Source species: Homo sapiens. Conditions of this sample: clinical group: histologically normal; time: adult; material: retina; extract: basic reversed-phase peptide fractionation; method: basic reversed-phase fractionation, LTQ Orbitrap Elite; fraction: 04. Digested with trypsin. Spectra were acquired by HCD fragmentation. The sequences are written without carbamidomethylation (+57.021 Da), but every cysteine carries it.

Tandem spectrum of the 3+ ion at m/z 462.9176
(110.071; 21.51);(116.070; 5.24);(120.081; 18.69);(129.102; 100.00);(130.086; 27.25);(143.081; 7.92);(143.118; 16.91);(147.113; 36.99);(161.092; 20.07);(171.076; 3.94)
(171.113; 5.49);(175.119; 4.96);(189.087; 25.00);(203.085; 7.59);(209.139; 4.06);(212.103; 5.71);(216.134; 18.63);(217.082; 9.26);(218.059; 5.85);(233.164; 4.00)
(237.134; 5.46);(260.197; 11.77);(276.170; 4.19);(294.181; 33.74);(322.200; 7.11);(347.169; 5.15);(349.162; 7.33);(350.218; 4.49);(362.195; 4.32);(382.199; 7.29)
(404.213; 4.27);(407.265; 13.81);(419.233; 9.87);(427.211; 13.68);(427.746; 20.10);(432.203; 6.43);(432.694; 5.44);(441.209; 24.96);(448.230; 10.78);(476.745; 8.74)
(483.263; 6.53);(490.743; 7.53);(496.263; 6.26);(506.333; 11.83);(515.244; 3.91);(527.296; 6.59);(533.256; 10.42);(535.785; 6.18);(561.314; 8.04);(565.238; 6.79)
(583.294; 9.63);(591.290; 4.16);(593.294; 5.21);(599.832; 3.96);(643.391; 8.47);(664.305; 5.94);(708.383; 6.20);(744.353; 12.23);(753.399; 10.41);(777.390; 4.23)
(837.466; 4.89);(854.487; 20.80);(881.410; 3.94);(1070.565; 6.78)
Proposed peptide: TSKSEPNHVIFK
Est. probability: 99%
Not ruled out: -
Modifications: none; Elemental formula: C62H99N17O19; Theoretical neutral mass: 1385.7303 Da; Mass error: +0.5 ppm; Explained intensity: 77%; Protein: S-arrestin (SAG, P10523); Protein positions: 7-18; Taxon: Homo sapiens
Fragment ions:
129.102,y1-H2O
147.113,y1
294.181,y2
130.086,y1-NH3
189.087,b2
441.209,b8^2
110.071,imm. H
854.487,y7
427.746,y7^2
161.092,a2
120.081,imm. F
216.134,int. SK
407.265,y3
744.353,b7
506.333,y4
448.230,int. PNHV
533.256,b5
419.233,y7-NH3^2
217.082,int. SE
643.391,y5
561.314,int. PNHVI
490.743,b9^2
349.162,int. PNH
322.200,y5^2
1070.565,y9
483.263,y8-H2O^2
432.203,b8-H2O^2
708.383,int. PNHVIF
535.785,y9^2
212.103,int. PN
237.134,int. HV
432.694,b8-NH3^2
837.466,y7-NH3
350.218,int. HVI
404.213,b4
276.170,y2-H2O
209.139,int. HV-CO
599.832,y10^2
881.410,b8
171.076,b2-H2O
515.244,b5-H2O